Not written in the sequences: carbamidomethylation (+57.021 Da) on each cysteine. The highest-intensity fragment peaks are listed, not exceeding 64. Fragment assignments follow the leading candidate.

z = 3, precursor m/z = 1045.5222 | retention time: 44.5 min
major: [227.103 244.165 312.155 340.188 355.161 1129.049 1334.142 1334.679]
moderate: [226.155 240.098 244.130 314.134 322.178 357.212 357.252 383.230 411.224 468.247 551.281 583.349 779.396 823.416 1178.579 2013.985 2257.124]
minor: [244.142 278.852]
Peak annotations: {"226.155": "y2-H2O", "227.103": "internal PE", "244.165": "y2", "312.155": "internal PVD", "314.134": "internal PSE", "322.178": "b3-H2O", "340.188": "b3", "355.161": "internal PEQ", "357.252": "y3", "411.224": "internal PVDV", "468.247": "b4", "551.281": "internal PEQPV", "583.349": "y5", "779.396": "b7", "1129.049": "y20++", "1178.579": "y21++", "1334.142": "y24++", "2257.124": "y20"}
Putative peptide: LPEQPVDVPSEIADSSM(diox)TRPQELPELPK
Match probability: 30%
Next best: none
Precursor neutral mass: 3133.545 Da

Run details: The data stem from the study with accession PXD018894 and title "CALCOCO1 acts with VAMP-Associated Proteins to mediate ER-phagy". The biological source of the sample is Homo sapiens. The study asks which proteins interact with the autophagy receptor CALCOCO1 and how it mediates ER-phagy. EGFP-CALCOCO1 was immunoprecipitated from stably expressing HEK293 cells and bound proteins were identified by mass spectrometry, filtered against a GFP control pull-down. Recorded for this sample: strain: Flp-In T-REx HEK293; material: cell lysate; genotype: stable expression of EGFP-CALCOCO1; treatment: bait: EGFP-CALCOCO1; extract: GFP immunoprecipitate. The digestion used trypsin. The mass spectrometer used was Q Exactive, with HCD as the fragmentation method.